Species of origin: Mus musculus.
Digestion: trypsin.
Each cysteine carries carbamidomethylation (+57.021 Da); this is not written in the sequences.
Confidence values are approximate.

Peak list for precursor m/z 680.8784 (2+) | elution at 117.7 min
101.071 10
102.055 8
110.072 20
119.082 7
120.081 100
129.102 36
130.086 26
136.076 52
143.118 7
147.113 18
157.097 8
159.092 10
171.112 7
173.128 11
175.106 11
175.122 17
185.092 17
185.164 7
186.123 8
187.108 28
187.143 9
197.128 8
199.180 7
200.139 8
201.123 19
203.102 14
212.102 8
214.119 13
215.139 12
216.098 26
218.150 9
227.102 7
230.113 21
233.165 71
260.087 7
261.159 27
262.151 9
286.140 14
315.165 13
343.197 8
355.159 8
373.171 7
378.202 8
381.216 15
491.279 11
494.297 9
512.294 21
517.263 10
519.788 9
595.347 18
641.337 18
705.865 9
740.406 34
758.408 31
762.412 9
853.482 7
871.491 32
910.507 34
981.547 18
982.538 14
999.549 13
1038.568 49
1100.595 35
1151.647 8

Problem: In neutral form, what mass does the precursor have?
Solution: 1359.742 Da, obtained as 2 × (m/z − 1.00728).

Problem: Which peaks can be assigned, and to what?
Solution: 147.113 y_1 | 218.150 y_2 | 381.216 y_3 | 494.297 y_4 | 595.347 y_5 | 758.408 y_6 | 871.491 y_7 | 999.549 y_8 | 1100.595 y_9 | 261.159 b_2 | 129.102 y_1-18 | 130.086 y_1-17 | 200.139 y_2-18 | 201.123 y_2-17 | 853.482 y_7-18 | 981.547 y_8-18 | 491.279 y_8-18^2 | 233.165 a_2 | 187.143 LT-28 internal | 197.128 LT-18 internal | 212.102 TQ-18 internal | 215.139 LT internal | 230.113 TQ internal | 343.197 LTQ internal | 378.202 LYT internal | 101.071 imm(Q) | 120.081 imm(F) | 136.076 imm(Y)

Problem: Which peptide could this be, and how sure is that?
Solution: FLTQLYTLYAK (confident)